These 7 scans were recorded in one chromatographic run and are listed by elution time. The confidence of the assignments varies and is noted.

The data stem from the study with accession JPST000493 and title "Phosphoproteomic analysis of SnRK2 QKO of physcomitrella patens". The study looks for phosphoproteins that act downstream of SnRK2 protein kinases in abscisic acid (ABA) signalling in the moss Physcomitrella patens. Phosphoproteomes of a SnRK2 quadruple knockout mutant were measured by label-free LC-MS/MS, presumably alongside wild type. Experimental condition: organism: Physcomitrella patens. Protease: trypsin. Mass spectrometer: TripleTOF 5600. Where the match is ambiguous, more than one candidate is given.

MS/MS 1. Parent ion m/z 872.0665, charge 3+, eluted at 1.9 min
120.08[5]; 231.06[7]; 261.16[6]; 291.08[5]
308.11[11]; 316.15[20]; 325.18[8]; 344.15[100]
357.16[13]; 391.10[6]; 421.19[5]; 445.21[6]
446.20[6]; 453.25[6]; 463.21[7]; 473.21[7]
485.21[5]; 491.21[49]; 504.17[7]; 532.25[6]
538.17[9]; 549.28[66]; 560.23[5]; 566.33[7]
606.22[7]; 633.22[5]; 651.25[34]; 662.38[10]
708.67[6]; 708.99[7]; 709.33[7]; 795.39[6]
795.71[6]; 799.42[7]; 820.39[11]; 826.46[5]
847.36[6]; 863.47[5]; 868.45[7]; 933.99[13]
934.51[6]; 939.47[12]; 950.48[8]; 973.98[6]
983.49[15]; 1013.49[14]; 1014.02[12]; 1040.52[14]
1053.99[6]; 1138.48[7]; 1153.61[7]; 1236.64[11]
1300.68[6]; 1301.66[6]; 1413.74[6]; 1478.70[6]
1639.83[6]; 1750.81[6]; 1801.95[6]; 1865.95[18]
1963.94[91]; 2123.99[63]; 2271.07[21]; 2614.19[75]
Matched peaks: 549.28 (y4), 799.42 (y6 +HL), 820.39 (y14++), 1963.94 (y17 +PVQ), 2123.99 (y18 +C[Carbamidomethyl]), 2271.07 (y19 +F), 344.15 (b3 +DDL), 491.21 (b4 +F), 651.25 (b5 +C[Carbamidomethyl]), 847.36 (b7 +PV), 532.25 (y4-NH3), 868.45 (y7-H3PO4), 939.47 (y8-H3PO4), 1040.52 (y9-H3PO4), 1153.61 (y10-H3PO4), 1413.74 (y12-H3PO4), 1750.81 (y15-NH3), 1865.95 (y17-H3PO4), 973.98 (y17-NH3++), 1013.49 (y18-H3PO4++), 1053.99 (y18-NH3++), 473.21 (b4-H2O), 316.15 (a3), 2614.19 (prec), 261.16 (internal-LF), 308.11 (internal-FC[Carbamidomethyl]), 357.16 (internal-C[Carbamidomethyl]PV), 421.19 (internal-LFC[Carbamidomethyl]), 453.25 (internal-PVQGA), 566.33 (internal-PVQGAI), 120.08 (Imm-F)
Peptide: DDLFC[Carbamidomethyl]PVQGAIM[Oxidation]ITAS[Phospho]HLPYNR (probable, 95%)
Elemental formula: C111H173N30O37PS2
Intensity explained: 75%
Neutral mass: 2613.178 Da
Order not fixed by the main ion series: D1-L3, P6-V7, G9-S16, H17-L18, P19-R22

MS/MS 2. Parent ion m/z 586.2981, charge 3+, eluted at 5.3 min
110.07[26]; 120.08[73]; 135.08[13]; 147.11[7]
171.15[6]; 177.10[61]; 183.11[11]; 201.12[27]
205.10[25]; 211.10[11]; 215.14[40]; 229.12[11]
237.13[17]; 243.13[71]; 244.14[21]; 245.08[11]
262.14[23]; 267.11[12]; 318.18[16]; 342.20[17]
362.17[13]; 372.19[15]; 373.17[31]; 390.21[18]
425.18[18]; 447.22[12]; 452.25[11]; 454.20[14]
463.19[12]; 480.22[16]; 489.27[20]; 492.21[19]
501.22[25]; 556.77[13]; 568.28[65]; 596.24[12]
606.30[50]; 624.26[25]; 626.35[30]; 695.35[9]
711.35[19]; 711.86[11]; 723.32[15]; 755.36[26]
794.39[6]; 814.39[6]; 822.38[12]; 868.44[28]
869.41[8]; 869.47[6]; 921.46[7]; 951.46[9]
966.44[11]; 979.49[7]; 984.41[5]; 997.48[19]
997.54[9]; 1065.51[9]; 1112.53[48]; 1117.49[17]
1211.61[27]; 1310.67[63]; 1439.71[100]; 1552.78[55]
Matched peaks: 262.14 (y2 +DK), 390.21 (y3 +Q), 489.27 (y4 +V), 755.36 (y6 +EH), 868.44 (y7 +L), 997.48 (y8 +E), 1112.53 (y9 +D), 556.77 (y9++), 1211.61 (y10 +V), 606.30 (y10++), 1310.67 (y11 +V), 1439.71 (y12 +E), 1552.78 (y13 +I), 205.10 (b2 +GF), 318.18 (b3 +I), 447.22 (b4 +E), 372.19 (y3-H2O), 373.17 (y3-NH3), 979.49 (y8-H2O), 711.35 (y12-H2O++), 177.10 (a2), 201.12 (internal-EV-CO), 215.14 (internal-IE-CO), 229.12 (internal-EV), 243.13 (internal-IE), 245.08 (internal-DE), 480.22 (internal-HVQD), 110.07 (Imm-H), 120.08 (Imm-F)
Peptide: GFIEVVDELEHVQDK (secure, 99%)
Elemental formula: C78H121N19O27
Intensity explained: 66%
Neutral mass: 1755.872 Da
Order not fixed by the main ion series: G1-F2, E10-H11, D14-K15

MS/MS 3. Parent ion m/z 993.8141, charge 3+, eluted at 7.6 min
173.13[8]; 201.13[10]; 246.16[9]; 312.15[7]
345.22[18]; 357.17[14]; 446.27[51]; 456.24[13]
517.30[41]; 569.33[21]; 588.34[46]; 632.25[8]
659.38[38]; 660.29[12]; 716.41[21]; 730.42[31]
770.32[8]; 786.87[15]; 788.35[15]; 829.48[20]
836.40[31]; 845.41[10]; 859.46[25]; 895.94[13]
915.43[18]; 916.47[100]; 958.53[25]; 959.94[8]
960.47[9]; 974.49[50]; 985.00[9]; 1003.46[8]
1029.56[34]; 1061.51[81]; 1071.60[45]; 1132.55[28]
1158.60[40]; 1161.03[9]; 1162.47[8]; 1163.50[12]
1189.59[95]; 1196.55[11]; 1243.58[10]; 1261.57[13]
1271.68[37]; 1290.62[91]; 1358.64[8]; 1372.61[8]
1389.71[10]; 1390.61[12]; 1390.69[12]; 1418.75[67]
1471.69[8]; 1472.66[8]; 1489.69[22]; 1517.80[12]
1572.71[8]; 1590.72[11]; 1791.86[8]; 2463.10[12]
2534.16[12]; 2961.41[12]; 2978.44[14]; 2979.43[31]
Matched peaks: 246.16 (y2 +AR), 345.22 (y3 +V), 446.27 (y4 +T), 517.30 (y5 +A), 588.34 (y6 +A), 659.38 (y7 +A), 730.42 (y8 +A), 859.46 (y9 +E), 974.49 (y10 +D), 1061.51 (y11 +S), 1132.55 (y12 +A), 1189.59 (y13 +G), 1290.62 (y14 +T), 1389.71 (y15 +V), 201.13 (b2 +SI), 660.29 (b7), 788.35 (b9 +GA), 1261.57 (b13), 1390.61 (b14 +E), 1489.69 (b15 +V), 1590.72 (b16 +T), 2463.10 (b26), 2534.16 (b27 +A), 770.32 (b9-H2O), 1243.58 (b13-H2O), 1372.61 (b14-H2O), 1471.69 (b15-H2O), 1572.71 (b16-H2O), 173.13 (a2), 2979.43 (prec)
Peptide: SIASDGEGATC[Carbamidomethyl]LVEVTVTGASDEAAAATVAR (secure, 99%)
Elemental formula: C121H203N35O50S
Intensity explained: 54%
Neutral mass: 2978.420 Da
Order not fixed by the main ion series: S1-I2, A3-E7, G8-A9, T10-V13, A30-R31
Looks chimeric with: ALGDLVFIELPEGGSAVTAK, charge 2, m/z 994.04; its peaks: 569.33 (b6), 829.48 (b8), 916.47 (y10), 1029.56 (y11), 1158.60 (y12), 1271.68 (y13), 1418.75 (y14)

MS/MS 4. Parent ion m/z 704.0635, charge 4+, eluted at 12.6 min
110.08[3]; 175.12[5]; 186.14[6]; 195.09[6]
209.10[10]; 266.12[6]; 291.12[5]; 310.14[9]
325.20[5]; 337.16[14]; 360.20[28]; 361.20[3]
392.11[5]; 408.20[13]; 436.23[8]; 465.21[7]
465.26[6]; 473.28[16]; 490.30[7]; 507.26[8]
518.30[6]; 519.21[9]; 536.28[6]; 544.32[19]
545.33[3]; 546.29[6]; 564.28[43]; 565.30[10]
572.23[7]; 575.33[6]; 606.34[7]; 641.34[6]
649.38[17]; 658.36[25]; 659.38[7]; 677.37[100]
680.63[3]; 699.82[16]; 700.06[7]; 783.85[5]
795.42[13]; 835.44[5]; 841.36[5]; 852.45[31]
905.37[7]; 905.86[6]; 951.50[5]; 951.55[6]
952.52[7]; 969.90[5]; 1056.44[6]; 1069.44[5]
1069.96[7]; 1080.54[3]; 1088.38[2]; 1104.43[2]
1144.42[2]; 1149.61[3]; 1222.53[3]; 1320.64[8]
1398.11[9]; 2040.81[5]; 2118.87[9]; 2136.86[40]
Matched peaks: 360.20 (y4), 473.28 (y5 +L), 544.32 (y6 +A), 658.36 (y7 +N), 795.42 (y8 +H), 852.45 (y9 +G), 951.50 (y10 +V), 1080.54 (y11 +E), 905.37 (y17++), 969.90 (y18++ +E), 2136.86 (y20 +PT), 209.10 (b2 +AH), 266.12 (b3 +G), 337.16 (b4 +A), 408.20 (b5 +A), 507.26 (b6 +V), 564.28 (b7 +G), 677.37 (b8 +L), 783.85 (b16++), 641.34 (y7-NH3), 1320.64 (y14-H3PO4), 2118.87 (y20-H2O), 546.29 (b7-H2O), 1069.44 (b21-H2O++), 649.38 (a8), 699.82 (prec-NH3++++), 392.11 (internal-EDM[Oxidation]), 436.23 (internal-HNAL)
Peptide: AHGAAVGLPTEEDM[Oxidation]GNS[Phospho]EVGHNALGAGR (probable, 95%)
Elemental formula: C111H178N37O45PS
Intensity explained: 70%
Neutral mass: 2812.225 Da
Order not fixed by the main ion series: A1-H2, P9-T10, E12-N16, G25-R28

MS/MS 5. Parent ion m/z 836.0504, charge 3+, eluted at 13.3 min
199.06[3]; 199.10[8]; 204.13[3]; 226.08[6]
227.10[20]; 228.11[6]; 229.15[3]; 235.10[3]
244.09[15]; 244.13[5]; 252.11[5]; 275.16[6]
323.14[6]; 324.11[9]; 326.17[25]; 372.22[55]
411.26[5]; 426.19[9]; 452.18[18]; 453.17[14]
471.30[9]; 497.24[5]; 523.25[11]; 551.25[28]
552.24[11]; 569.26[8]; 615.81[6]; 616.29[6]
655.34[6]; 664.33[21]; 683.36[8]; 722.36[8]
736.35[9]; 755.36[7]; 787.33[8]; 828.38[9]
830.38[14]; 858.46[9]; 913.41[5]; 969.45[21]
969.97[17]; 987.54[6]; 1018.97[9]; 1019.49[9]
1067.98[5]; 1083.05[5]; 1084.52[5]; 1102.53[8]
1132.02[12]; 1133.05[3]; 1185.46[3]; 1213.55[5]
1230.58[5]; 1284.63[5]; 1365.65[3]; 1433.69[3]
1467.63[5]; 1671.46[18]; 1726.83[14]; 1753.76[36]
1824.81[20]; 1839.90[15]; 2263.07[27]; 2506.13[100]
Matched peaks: 204.13 (y2 +GK), 372.22 (y4 +PA), 471.30 (y5 +V), 858.46 (y9), 1102.53 (y11 +DE), 1230.58 (y12 +Q), 615.81 (y12++), 1753.76 (y17), 1824.81 (y18 +A), 969.45 (y19++ +L), 1018.97 (y20++ +V), 2263.07 (y22 +PE), 1132.02 (y22++), 244.09 (b2 +EN), 569.26 (b5 +PEV), 1067.98 (b20++), 1084.52 (y11-H2O), 1213.55 (y12-NH3), 828.38 (y17-H3PO4++), 1726.83 (y18-H3PO4), 1839.90 (y19-H3PO4), 969.97 (y20-H3PO4++), 1083.05 (y22-H3PO4++), 226.08 (b2-H2O), 452.18 (b4-H2O), 551.25 (b5-H2O), 552.24 (b5-NH3), 664.33 (b6-H2O), 736.35 (b7-NH3), 830.38 (prec-NH3+++), 2506.13 (prec), 244.13 (internal-DK), 326.17 (internal-PEV)
Peptide: ENPEVLAGAES[Phospho]VQDEGSDKVPAGK (probable, 90%)
Elemental formula: C101H165N28O44P
Intensity explained: 72%
Neutral mass: 2505.129 Da
Order not fixed by the main ion series: E1-N2, P3-E4, G8-V12, D14-E15, G16-K19, P21-A22, G23-K24

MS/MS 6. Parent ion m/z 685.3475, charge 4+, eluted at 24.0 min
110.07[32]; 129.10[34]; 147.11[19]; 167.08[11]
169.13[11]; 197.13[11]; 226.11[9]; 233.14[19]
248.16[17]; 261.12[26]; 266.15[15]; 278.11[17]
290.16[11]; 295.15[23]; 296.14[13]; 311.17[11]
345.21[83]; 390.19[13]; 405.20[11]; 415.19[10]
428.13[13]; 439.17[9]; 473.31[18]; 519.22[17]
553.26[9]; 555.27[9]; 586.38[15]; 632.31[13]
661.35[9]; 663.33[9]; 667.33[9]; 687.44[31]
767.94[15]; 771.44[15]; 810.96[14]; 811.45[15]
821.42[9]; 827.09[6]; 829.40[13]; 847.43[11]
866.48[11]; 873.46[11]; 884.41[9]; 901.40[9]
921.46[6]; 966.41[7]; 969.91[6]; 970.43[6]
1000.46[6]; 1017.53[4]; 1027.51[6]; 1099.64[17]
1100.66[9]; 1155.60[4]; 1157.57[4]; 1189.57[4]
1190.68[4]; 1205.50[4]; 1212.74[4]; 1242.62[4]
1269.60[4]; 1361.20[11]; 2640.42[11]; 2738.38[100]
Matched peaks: 147.11 (y1 +K), 248.16 (y2 +T), 345.21 (y3 +P), 473.31 (y4 +K), 586.38 (y5 +L), 687.44 (y6 +T), 1099.64 (y10), 1212.74 (y11 +I), 810.96 (y15++), 261.12 (b2 +M[Oxidation]L), 428.13 (b3 +S[Phospho]), 439.17 (b7++), 1205.50 (b10 +LQS), 969.91 (b17++), 129.10 (y1-H2O), 866.48 (y16-NH3++), 555.27 (b5-H3PO4), 233.14 (a2), 2738.38 (prec), 110.07 (Imm-H)
Peptide: M[Oxidation]LS[Phospho]PQHSLQSPSHIGQNLTLKPTK (secure, 98%)
Elemental formula: C115H193N34O39PS
Intensity explained: 53%
Neutral mass: 2737.361 Da
Order not fixed by the main ion series: M1-L2, P4-S7, L8-Q9, P11-H13, G15-N17

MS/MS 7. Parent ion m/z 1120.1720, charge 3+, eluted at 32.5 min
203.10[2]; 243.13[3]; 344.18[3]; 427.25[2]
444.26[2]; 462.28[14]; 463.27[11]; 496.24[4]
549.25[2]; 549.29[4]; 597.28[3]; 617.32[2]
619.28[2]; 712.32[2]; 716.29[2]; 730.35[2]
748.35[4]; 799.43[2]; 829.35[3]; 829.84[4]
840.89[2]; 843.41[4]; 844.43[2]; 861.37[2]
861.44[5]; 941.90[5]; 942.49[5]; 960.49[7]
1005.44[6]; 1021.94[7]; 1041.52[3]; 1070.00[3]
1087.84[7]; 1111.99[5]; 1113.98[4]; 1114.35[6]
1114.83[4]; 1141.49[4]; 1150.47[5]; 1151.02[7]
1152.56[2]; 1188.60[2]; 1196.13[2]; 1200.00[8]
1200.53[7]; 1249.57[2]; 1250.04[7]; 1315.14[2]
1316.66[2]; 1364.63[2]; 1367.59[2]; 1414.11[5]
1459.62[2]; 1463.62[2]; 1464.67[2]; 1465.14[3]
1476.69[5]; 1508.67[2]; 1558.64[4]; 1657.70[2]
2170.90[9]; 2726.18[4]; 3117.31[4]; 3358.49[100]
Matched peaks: 716.29 (y5), 1657.70 (y14), 829.35 (y14++), 941.90 (y16++ +PK), 1021.94 (y17++ +C[Carbamidomethyl]), 2170.90 (y19 +GA), 1150.47 (y20++ +E), 1200.00 (y21++ +V), 1249.57 (y22++ +V), 2726.18 (y24 +DL), 1414.11 (y25++ +T), 1464.67 (y26++ +T), 243.13 (b2 +LE), 344.18 (b3 +T), 748.35 (b7), 861.44 (b8 +L), 960.49 (b9 +V), 1188.60 (b11 +VE), 1316.66 (b13 +GA), 1476.69 (b14 +C[Carbamidomethyl]), 1141.49 (y20-H2O++), 843.41 (b8-H2O), 942.49 (b9-H2O), 3358.49 (prec)
Peptide: LETSTTDLVVEGAC[Carbamidomethyl]PKPQPANM[Oxidation]ASESPNY[Phospho]R (uncertain, 55%); or LETSTTDLVVEGAC[Carbamidomethyl]PKPQPANM[Oxidation]ASES[Phospho]PNYR (outside chance, 30%)
The fragments leave the site open.
Neutral mass: 3357.494 Da